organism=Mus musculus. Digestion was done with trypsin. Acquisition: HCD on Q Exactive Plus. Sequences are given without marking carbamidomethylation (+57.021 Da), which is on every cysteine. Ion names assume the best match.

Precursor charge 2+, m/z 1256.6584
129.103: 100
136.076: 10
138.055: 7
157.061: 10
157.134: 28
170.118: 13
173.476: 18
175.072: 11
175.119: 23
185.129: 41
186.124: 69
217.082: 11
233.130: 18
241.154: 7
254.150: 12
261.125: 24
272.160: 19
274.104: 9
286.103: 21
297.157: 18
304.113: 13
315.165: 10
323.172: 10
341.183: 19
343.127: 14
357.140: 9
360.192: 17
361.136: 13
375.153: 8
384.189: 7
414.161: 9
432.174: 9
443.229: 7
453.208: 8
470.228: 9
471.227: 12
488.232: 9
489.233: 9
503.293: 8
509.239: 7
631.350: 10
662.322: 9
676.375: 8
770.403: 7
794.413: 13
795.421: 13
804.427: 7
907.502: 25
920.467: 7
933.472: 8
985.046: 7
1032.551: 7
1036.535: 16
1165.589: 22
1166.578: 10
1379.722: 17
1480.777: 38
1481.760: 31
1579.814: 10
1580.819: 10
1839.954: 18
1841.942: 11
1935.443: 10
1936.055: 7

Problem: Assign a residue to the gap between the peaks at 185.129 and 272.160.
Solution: The difference is 87.031, which corresponds to serine (S), residue mass 87.032.

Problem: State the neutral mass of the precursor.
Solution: 2511.302 Da, the result of (m/z minus 1.00728) times 2.

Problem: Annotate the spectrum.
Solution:
136.076: imm(Y)
157.134: a2
175.119: y1
185.129: b2
254.150: b3-H2O
272.160: b3
274.104: int. SEG
286.103: int. SSE-H2O
297.157: int. EGK-H2O
304.113: int. SSE
315.165: int. EGK
341.183: b4-H2O
360.192: int. PYV
361.136: int. SSEG
470.228: b5-H2O
488.232: b5
503.293: y4
631.350: y5
770.403: b8
794.413: y6
795.421: y6 isotope
907.502: y7
920.467: y14 2+
933.472: b9
1032.551: b10
1036.535: y8
1165.589: y9
1379.722: y10
1480.777: y11
1579.814: y12
1580.819: y12 isotope
1839.954: y14

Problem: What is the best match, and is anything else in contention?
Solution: ALSSEGKPYVTK(hib)EELYQNLTR (prob. 90%)